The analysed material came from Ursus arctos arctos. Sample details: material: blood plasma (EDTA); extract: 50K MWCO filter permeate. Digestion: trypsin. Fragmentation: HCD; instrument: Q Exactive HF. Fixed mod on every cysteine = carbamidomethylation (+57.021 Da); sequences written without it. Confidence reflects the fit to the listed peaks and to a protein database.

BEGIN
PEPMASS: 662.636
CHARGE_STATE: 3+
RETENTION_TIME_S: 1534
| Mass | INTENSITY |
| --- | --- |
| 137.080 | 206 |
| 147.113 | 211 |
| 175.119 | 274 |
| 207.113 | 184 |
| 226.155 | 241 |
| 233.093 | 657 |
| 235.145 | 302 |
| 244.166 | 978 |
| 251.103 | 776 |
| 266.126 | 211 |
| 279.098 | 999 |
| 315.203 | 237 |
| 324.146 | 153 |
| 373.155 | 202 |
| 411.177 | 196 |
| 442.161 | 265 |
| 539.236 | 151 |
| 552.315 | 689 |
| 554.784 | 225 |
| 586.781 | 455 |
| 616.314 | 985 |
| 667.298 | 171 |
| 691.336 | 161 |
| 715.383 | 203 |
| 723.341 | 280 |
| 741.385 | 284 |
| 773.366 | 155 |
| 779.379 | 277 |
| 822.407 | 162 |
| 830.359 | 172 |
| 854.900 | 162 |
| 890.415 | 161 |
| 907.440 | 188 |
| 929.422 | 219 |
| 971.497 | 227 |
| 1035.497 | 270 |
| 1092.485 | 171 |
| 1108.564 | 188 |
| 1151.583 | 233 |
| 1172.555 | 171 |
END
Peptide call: YN[Deamidated]YVSWHQQYP[Oxidation]GMAPK, 80%; YN[Deamidated]YVSWHQQYPGM[Oxidation]APK, 20%
The peaks do not settle the modification site.
Fragment assignments, taking the likeliest candidate: 147.113: y1; 244.166: y2; 315.203: y3; 616.314: y6; 779.379: y7; 907.440: y8; 1035.497: y9; 1172.555: y10; 586.781: y10++; 723.341: y12++; 279.098: b2; 442.161: b3; 226.155: y2-H2O; 890.415: y8-NH3; 251.103: a2; 266.126: internal HQ; 324.146: internal WH; 373.155: internal P[Oxidation]GMA; 411.177: internal SWH; 539.236: internal SWHQ